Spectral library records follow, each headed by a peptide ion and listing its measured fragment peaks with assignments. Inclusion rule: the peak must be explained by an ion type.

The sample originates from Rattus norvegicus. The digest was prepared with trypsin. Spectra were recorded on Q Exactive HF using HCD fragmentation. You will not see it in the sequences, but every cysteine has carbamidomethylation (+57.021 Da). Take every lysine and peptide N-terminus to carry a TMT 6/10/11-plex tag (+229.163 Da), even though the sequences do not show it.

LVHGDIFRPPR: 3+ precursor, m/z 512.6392
110.0718 64 H immonium
112.0874 11 R-NH3 immonium
120.0808 13 F immonium
175.1193 25 y1
230.1707 51 whole tag
290.1940 12 b3^2
315.2606 8 a1
318.7053 5 b4^2
343.2546 22 b1
369.2255 31 y3
376.2192 56 b5^2
393.2427 100 y6^2
442.3241 40 b2
506.6325 6 precursor-H2O^3
506.9666 24 precursor-NH3^3
547.7972 11 y9^2
579.3799 7 b3
597.3336 17 y10^2
655.3726 26 y5-NH3
751.4330 45 b5
768.4477 5 y6-NH3
883.4774 6 y7-NH3
940.5004 12 y8-NH3
Match confidence: 0.99

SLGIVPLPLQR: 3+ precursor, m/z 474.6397
101.0718 5 Q immonium
175.1195 33 y1
183.1496 37 int(PL-CO)
211.1442 17 int(PL)
230.1711 14 whole tag
257.1617 9 y4^2
416.2605 6 y3
487.3090 67 b3
496.2896 12 y4-NH3
513.3153 79 y4
572.3988 26 a4
600.3928 100 b4
626.3969 7 y5
699.4623 33 b5
723.4530 84 y6
Match confidence: 0.99

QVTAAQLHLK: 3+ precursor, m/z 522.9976
101.0717 18 Q immonium
110.0718 100 H immonium
200.1040 5 int(AQ)
223.1559 10 int(LH-CO)
230.1707 32 whole tag
251.1509 13 int(LH)
313.7136 46 y3^2
358.2289 11 b1
370.2593 6 y4^2
376.2764 81 y1
457.3027 9 b2
489.3609 96 y2
517.3268 5 precursor-NH3^3
539.8209 8 b8^2
558.3505 12 b3
611.3751 4 b4-H2O
626.4228 50 y3
629.3835 39 b4
700.4198 34 b5
739.5083 12 y4
800.4903 6 a6
828.4794 58 b6
941.5626 29 b7
Match confidence: 0.99